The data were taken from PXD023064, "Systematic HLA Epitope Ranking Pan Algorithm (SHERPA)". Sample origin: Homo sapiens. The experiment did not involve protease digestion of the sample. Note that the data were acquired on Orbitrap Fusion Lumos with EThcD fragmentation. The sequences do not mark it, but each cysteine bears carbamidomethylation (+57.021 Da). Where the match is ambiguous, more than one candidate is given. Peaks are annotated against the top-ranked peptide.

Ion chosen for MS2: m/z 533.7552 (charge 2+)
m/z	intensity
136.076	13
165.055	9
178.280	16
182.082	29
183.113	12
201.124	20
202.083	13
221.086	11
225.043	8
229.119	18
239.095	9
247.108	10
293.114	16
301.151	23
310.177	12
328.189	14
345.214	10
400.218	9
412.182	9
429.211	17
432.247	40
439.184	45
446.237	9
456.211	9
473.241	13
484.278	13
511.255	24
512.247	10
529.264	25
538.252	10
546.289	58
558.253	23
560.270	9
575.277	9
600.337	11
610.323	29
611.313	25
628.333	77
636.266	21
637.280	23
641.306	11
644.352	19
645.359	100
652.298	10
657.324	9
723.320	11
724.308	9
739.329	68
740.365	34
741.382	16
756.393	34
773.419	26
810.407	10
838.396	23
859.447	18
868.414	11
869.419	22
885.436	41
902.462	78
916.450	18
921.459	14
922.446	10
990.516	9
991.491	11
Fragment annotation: Imm-Y at 136.076, y1 at 182.082, a2 at 201.124, int(SN) at 202.083, b2 at 229.119, y2-H2O at 293.114, int(VSN) at 301.151, b3-H2O at 310.177, b3 at 328.189, c3 at 345.214, int(VVSN) at 400.218, int(SNVQ) at 429.211, c4 at 432.247, y3 at 439.184, b5-H2O at 511.255, b5 at 529.264, y4 at 538.252, c5 at 546.289, a6 at 600.337, b6-H2O at 610.323, b6 at 628.333, c6-H at 644.352, c6 at 645.359, y5 at 652.298, y6 at 739.329, b7 at 756.393, c7 at 773.419, y7 at 838.396, b8-NH3 at 868.414, b8 at 885.436, c8 at 902.462
Proposed peptides:
  EVVSNVQEY, probability 99%
Explained intensity: 67%; Order not shown by the fragments: E1-V2